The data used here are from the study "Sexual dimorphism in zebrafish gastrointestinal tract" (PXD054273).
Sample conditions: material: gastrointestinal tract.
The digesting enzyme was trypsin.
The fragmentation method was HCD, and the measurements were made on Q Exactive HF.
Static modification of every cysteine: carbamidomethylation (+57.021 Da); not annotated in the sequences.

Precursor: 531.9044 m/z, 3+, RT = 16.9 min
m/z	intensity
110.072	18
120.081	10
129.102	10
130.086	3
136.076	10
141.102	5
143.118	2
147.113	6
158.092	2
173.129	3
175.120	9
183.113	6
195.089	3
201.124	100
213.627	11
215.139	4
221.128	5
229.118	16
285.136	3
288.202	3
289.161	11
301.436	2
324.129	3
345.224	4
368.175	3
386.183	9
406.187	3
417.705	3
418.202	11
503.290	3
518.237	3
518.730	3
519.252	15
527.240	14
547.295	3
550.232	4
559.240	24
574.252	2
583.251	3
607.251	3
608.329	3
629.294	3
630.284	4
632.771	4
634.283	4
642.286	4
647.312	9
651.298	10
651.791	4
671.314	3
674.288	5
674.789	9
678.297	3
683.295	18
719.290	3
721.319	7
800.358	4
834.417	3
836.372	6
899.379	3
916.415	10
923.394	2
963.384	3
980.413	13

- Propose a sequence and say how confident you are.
  * DLTFHGEM[Oxidation]QTENR (near certain, 99%)

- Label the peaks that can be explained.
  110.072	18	Imm-H
120.081	10	Imm-F
129.102	10	?
130.086	3	?
136.076	10	?
141.102	5	?
143.118	2	?
147.113	6	?
158.092	2	y1-NH3
173.129	3	?
175.120	9	y1
183.113	6	?
195.089	3	HG internal
201.124	100	a2
213.627	11	?
215.139	4	LT internal
221.128	5	?
229.118	16	b2
285.136	3	FH internal
288.202	3	?
289.161	11	y2
301.436	2	?
324.129	3	HGE internal
345.224	4	?
368.175	3	?
386.183	9	TFH internal
406.187	3	?
417.705	3	?
418.202	11	y3
503.290	3	?
518.237	3	?
518.730	3	?
519.252	15	y4
527.240	14	y9-CH4SO++
547.295	3	?
550.232	4	y9-H2O++
559.240	24	y9++
574.252	2	?
583.251	3	?
607.251	3	?
608.329	3	?
629.294	3	y5-H2O
630.284	4	y5-NH3
632.771	4	y10++
634.283	4	?
642.286	4	?
647.312	9	y5
651.298	10	y11-CH4SO++
651.791	4	?
671.314	3	b6
674.288	5	y11-H2O++
674.789	9	y11-NH3++
678.297	3	?
683.295	18	y11++
719.290	3	?
721.319	7	?
800.358	4	b7
834.417	3	?
836.372	6	?
899.379	3	?
916.415	10	y8-CH4SO
923.394	2	y7
963.384	3	y8-NH3
980.413	13	y8